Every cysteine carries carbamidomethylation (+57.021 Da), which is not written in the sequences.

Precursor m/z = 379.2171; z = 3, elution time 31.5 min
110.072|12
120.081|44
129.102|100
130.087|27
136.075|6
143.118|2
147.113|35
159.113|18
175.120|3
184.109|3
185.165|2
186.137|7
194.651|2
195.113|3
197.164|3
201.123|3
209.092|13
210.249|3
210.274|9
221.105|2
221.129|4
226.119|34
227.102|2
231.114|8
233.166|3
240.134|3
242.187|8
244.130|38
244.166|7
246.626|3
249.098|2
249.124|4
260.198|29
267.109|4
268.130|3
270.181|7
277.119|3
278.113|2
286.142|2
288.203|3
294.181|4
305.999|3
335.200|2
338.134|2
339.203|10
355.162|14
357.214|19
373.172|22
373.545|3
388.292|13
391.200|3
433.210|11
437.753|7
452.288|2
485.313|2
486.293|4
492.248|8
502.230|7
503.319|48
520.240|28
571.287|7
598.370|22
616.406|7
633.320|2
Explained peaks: 147.113 -> y_1+ +K, 260.198 -> y_2+ +I, 388.292 -> y_3+ +K, 194.651 -> y_3++, 503.319 -> y_4+ +D, 616.406 -> y_5+ +I, 244.130 -> b_2+ +DK, 373.172 -> b_3+ +E, 520.240 -> b_4+ +F, 633.320 -> b_5+ +I, 129.102 -> y_1-H2O+, 130.087 -> y_1-NH3+, 242.187 -> y_2-H2O+, 186.137 -> y_3-NH3++, 485.313 -> y_4-H2O+, 486.293 -> y_4-NH3+, 437.753 -> y_7-H2O++, 226.119 -> b_2-H2O+, 227.102 -> b_2-NH3+, 355.162 -> b_3-H2O+, 502.230 -> b_4-H2O+, 492.248 -> a_4+, 373.545 -> prec-NH3+++, 249.124 -> internal-EF-CO, 277.119 -> internal-EF, 357.214 -> internal-IDK, 120.081 -> immonium F
Ranked matches: {"DKEFIDKIK": 0.99}
Precursor mass error: +0.9 ppm
Backbone bonds with an ion: 7 of 8
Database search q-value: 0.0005
Organism: Clostridioides difficile
Order not fixed by the main ion series: D1-K2

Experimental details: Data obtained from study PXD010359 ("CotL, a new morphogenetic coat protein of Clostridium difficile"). Material from Clostridioides difficile 630 was analysed. Conditions of this sample: strain: 630; material: spores; extract: total spore proteins, urea 8 M. The peptides result from digestion with trypsin. The mass spectrometer used was Q Exactive HF, with HCD as the fragmentation method.